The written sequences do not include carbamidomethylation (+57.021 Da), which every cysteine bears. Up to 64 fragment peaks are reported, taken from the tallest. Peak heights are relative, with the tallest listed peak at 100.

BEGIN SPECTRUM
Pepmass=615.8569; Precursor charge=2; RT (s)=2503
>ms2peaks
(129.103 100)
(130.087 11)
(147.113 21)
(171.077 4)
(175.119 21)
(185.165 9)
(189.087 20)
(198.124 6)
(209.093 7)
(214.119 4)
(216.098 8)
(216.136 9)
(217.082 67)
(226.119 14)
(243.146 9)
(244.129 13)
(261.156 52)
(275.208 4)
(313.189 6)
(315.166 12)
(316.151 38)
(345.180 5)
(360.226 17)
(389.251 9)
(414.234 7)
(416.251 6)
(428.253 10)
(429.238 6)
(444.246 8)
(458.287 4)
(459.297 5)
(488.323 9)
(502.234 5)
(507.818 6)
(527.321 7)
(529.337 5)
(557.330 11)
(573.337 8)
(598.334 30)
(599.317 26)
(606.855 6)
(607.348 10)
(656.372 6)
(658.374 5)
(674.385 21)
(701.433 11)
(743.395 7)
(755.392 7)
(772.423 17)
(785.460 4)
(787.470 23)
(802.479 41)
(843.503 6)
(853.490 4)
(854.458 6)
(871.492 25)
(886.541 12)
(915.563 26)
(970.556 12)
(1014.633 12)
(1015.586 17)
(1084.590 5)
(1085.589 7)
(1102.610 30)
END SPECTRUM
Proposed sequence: KSEVITNVVNK (0.99)
Modifications: none | Formula: C53H95N15O18 | Calculated monoisotopic mass: 1229.6980 Da | Mass error: +1.1 ppm | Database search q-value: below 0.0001 | Neutral mass: 1229.699 Da
Matched peaks: y(1)-H2O = 129.103 | y(1)-NH3 = 130.087 | y(1) = 147.113 | internal SE-CO = 189.087 | b(2)-H2O = 198.124 | internal NV = 214.119 | internal TN = 216.098 | b(2) = 216.136 | internal SE = 217.082 | y(2)-H2O = 243.146 | y(2)-NH3 = 244.129 | y(2) = 261.156 | internal NVV = 313.189 | internal TNV = 315.166 | internal SEV = 316.151 | b(3) = 345.180 | y(3) = 360.226 | internal TNVV = 414.234 | a(4) = 416.251 | internal VITN = 428.253 | internal SEVI = 429.238 | b(4) = 444.246 | y(4) = 459.297 | a(5) = 529.337 | b(5) = 557.330 | y(5) = 573.337 | precursor-H2O 2+ = 606.855 | precursor-NH3 2+ = 607.348 | y(6)-H2O = 656.372 | b(6) = 658.374 | y(6) = 674.385 | b(7)-NH3 = 755.392 | b(7) = 772.423 | y(7) = 787.470 | b(8)-NH3 = 854.458 | b(8) = 871.492 | y(8) = 886.541 | b(9) = 970.556 | y(9) = 1015.586 | y(10)-NH3 = 1085.589 | y(10) = 1102.610

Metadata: The biological material was derived from Bombyx mori. Experimental condition: material: whole animal; time: pupa, day 3 post-pupation; stage: pupa. The digest was prepared with trypsin. Setup: Orbitrap Exploris 480, HCD.